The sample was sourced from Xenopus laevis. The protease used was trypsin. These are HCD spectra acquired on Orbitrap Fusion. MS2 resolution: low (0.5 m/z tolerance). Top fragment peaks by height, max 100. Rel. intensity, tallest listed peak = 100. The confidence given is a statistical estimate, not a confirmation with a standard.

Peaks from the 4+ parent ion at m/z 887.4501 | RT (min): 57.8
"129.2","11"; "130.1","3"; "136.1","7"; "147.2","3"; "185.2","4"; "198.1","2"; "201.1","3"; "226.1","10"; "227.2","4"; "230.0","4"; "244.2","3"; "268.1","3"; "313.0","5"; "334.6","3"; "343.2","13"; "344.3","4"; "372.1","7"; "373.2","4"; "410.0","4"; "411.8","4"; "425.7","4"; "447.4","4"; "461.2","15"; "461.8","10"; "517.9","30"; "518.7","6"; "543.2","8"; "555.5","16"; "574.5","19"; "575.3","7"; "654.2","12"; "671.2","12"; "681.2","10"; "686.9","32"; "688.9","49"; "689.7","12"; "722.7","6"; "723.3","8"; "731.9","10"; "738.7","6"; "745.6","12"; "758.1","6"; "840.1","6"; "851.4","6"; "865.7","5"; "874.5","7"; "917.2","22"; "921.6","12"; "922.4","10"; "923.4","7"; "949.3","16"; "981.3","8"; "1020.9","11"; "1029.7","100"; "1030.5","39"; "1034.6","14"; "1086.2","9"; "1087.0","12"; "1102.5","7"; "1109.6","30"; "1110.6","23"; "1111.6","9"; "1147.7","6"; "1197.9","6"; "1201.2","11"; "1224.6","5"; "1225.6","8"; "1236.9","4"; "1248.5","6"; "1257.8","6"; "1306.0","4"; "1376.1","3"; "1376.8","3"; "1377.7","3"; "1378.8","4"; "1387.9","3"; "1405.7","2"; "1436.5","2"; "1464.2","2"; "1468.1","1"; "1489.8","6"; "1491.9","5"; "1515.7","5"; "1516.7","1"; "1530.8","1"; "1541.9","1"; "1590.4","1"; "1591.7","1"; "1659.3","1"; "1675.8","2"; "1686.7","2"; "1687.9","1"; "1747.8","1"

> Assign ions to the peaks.
147.2 y1 | 372.1 y3 | 1109.6 y9 | 555.5 y9++ | 1224.6 y10 | 1515.7 y12 | 917.2 y15++ | 981.3 y16++ | 1029.7 y17++ | 686.9 y17+++ | 1086.2 y18++ | 226.1 b2 | 654.2 b6 | 425.7 b8++ | 921.6 b9 | 461.2 b9++ | 1034.6 b10 | 517.9 b10++ | 1147.7 b11 | 574.5 b11++ | 1376.8 b13 | 688.9 b13++ | 1489.8 b14 | 745.6 b14++ | 129.2 y1-H2O | 198.1 a2 | 723.3 a7 | 1020.9 y17-H2O++ or y17-NH3++ | 136.1 Y immonium | 1110.6 y9 M+1 | 1516.7 y12 M+1

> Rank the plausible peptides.
KPGYHAPVALLNDIPQSTEQYDPFAEHRPQK (confidence 99%)

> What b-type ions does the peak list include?
b2, b6, b8, b9, b10, b11, b13 and b14.